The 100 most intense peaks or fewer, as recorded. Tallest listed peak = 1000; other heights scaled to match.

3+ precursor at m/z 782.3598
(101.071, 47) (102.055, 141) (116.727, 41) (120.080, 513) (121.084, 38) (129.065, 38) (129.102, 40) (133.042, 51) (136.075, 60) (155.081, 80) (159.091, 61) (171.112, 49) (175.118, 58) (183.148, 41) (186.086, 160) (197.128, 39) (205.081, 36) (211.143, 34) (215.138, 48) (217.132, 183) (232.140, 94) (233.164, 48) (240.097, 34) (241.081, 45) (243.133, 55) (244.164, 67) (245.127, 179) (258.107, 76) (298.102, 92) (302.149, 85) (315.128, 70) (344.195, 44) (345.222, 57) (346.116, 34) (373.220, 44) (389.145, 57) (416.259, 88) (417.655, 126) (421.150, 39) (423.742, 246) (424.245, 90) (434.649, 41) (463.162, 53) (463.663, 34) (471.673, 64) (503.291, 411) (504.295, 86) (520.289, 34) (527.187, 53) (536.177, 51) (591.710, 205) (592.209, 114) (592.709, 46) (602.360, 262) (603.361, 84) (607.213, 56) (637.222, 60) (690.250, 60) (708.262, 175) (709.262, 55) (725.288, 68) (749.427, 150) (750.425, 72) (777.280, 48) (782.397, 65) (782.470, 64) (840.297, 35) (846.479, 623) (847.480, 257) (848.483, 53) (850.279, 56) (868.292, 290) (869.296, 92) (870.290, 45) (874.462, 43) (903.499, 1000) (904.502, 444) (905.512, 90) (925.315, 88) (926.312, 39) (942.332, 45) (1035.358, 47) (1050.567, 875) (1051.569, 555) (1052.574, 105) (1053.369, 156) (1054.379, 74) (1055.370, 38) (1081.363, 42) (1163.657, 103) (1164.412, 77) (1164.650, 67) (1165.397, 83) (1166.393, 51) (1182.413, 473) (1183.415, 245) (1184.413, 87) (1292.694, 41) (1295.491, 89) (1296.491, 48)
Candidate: TPYC(cam)DAC(cam)GQEIFGPFVSAIGR (almost certain)
Elemental formula: C103H153N27O32S2
Bonds covered: 16 of 20
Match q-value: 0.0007
Peak labels: 101.071 imm(Q), 102.055 imm(E), 120.080 imm(F), 121.084 imm(F) 13C, 133.042 imm(C(cam)), 136.075 imm(Y), 155.081 GP internal, 171.112 a2, 175.118 y1, 186.086 GQ internal, 215.138 EI-CO internal, 217.132 PF-CO internal, 232.140 y2, 240.097 QE-H2O internal, 243.133 EI internal, 245.127 PF internal, 258.107 QE internal, 302.149 FGP internal, 315.128 GQE internal, 344.195 PFV internal, 345.222 y3, 346.116 C(cam)GQ internal, 416.259 y4, 421.150 PYC(cam) internal, 423.742 y8++, 424.245 y8++ 13C, 503.291 y5, 504.295 y5 13C, 536.177 PYC(cam)D internal, 602.360 y6, 603.361 y6 13C, 607.213 PYC(cam)DA internal, 637.222 b5, 690.250 b6-H2O, 708.262 b6, 709.262 b6 13C, 749.427 y7, 750.425 y7 13C, 840.297 a7, 846.479 y8, 847.480 y8 13C, 848.483 y8 13C2, 850.279 b7-H2O, 868.292 b7, 869.296 b7 13C, 903.499 y9, 904.502 y9 13C, 905.512 y9 13C2, 925.315 b8, 926.312 b8 13C, 1035.358 b9-H2O, 1050.567 y10, 1051.569 y10 13C, 1052.574 y10 13C2, 1053.369 b9, 1054.379 b9 13C, 1163.657 y11, 1164.412 b10-H2O, 1164.650 y11 13C, 1165.397 b10-NH3, 1166.393 b10-NH3 13C, 1182.413 b10, 1183.415 b10 13C, 1184.413 b10 13C2, 1292.694 y12, 1295.491 b11, 1296.491 b11 13C

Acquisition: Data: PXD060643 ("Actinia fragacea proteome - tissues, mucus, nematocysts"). In terms of species, the sample is from Actinia fragacea. Sample conditions: extract: SDT buffer protein extract, trypsin digest. The peptides result from digestion with trypsin. Fragment spectra were generated by HCD and measured on Q Exactive HF.